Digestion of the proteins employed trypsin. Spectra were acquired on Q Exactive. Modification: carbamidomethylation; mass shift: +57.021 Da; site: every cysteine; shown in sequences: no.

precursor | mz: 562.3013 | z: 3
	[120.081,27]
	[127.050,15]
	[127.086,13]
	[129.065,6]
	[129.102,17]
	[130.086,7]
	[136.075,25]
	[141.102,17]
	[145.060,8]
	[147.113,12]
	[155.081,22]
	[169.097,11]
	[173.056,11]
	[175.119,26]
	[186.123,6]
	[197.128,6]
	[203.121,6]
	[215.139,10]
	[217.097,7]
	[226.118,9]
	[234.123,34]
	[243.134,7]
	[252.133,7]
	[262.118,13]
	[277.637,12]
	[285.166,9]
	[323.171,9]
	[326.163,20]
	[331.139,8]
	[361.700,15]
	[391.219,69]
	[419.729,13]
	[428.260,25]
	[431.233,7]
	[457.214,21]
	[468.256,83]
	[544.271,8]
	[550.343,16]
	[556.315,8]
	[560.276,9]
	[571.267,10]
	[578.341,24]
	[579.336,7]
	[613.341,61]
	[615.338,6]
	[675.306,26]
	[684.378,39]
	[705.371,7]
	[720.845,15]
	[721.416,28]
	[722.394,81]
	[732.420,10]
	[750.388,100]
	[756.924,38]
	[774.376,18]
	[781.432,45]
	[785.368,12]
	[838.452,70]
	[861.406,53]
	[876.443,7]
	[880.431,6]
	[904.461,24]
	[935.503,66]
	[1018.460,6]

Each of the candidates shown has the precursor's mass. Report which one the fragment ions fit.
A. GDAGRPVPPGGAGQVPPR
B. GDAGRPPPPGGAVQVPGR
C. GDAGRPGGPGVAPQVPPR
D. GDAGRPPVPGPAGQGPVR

D; GDAGRPPVPGPAGQGPVR. b and y ions matched to peaks: 14 for A, 9 for B, 6 for C and 19 for D.

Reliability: secure
Annotated peaks:
127.086,int PG-CO
129.065,int AG
141.102,int PA-CO
145.060,a_2
155.081,int PG
169.097,int PA
173.056,b_2
175.119,y_1
186.123,y_3++
197.128,int PV
226.118,int GPA
252.133,int PGP
277.637,b_6++
285.166,int AGR
323.171,int PGPA
326.163,b_7++
391.219,y_8++
419.729,y_9++
428.260,y_4
457.214,b_5
468.256,y_10++
556.315,y_5
613.341,y_6
684.378,y_7
722.394,a_8
750.388,b_8
756.924,y_16++
781.432,y_8
838.452,y_9
904.461,b_10
935.503,y_10